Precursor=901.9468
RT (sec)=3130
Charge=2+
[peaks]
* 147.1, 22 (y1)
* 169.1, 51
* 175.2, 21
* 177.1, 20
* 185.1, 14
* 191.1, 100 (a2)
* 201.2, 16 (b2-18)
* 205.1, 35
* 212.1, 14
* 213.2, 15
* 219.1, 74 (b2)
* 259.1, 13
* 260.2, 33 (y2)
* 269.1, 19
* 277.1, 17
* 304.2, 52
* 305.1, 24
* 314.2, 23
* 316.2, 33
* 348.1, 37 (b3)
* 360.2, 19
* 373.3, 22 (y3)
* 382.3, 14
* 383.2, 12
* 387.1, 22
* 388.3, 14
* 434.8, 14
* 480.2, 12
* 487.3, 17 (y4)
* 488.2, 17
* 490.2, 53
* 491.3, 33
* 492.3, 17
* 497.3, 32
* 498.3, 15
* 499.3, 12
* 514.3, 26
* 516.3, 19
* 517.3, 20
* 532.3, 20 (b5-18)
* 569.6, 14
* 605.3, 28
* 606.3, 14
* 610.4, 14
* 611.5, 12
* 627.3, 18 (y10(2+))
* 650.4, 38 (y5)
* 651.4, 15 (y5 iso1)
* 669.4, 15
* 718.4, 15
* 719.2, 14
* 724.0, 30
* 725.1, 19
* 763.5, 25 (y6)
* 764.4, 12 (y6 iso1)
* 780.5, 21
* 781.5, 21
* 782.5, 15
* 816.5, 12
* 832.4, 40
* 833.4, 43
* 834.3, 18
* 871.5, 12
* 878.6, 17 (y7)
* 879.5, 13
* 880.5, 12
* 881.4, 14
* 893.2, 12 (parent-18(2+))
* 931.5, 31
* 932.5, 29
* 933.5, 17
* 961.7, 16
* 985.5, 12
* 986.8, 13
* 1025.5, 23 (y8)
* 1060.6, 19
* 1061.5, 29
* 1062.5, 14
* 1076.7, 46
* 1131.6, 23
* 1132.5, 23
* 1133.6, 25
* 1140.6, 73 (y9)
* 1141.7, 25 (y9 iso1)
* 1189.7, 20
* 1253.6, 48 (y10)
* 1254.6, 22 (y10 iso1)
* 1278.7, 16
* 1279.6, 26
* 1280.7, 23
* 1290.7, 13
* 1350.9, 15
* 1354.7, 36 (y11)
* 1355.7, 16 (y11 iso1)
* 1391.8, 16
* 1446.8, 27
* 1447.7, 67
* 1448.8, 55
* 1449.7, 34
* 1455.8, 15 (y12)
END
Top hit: AFETTIDM[Oxidation]DIYNILK
Confidence: confident, 99%
Modifications: oxidation on M8
Elemental formula: C81H127N17O27S
Monoisotopic mass: 1801.8808 Da
Mass error: -1.0 ppm
Intensity explained: 30%
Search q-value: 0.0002
Stretches of unproven order: A1-F2

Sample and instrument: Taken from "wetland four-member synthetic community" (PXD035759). Cell pellets lysed in SDS/DTT buffer at 60 °C, TCA/acetone precipitation, filter-aided sample preparation with Trypsin/LysC digestion; 2D-LC-MS/MS, label-free, on an Orbitrap instrument. Recorded for this sample: organism: Ruminiclostridium cellulolyticum + Desulfovibrio vulgaris + Methanospirillum hungatei + Methanosaeta concilii; strain: H10 + Hildenborough + JF-1 + GP6; material: cells (quad-culture cell pellet); medium: modified VM medium with 10 g/L cellulose. Protease: trypsin. The instrument was LTQ Orbitrap Elite, and the fragmentation method was HCD. Fragment tolerance: 0.5 m/z.